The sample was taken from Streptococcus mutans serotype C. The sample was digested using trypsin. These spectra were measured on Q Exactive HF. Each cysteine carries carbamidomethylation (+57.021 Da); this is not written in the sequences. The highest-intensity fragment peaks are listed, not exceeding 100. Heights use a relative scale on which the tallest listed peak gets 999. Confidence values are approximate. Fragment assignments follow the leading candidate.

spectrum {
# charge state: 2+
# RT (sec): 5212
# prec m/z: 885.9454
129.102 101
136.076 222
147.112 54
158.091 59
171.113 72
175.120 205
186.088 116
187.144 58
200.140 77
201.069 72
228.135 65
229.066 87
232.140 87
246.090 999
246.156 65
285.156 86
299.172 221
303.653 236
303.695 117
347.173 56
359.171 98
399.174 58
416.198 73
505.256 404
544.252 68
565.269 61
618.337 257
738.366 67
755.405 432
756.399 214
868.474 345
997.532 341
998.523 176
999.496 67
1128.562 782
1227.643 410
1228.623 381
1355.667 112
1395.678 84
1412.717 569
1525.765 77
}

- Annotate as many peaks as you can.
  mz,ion
246.090,b(2)
1128.562,y(10)
1412.717,y(13)
755.405,y(7)
1227.643,y(11)
505.256,y(5)
868.474,y(8)
997.532,y(9)
618.337,y(6)
299.172,internal IGQ
175.120,y(1)
186.088,internal GQ
1355.667,y(12)
359.171,b(3)
229.066,b(2)-NH3
285.156,internal NIG
1395.678,y(13)-NH3
200.140,internal NI-CO
416.198,b(4)
171.113,internal IG
544.252,b(5)
738.366,y(7)-NH3
246.156,y(2)
228.135,internal NI
158.091,y(1)-NH3
399.174,b(4)-NH3

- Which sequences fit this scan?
  MNIGQVMELHLGMAAR
Confidence: very strong, 99%
Lower-ranked matches: none found

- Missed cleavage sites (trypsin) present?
  Zero missed sites.

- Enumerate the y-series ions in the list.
  y1, y2, y5, y6, y7, y8, y9, y10, y11, y12 and y13.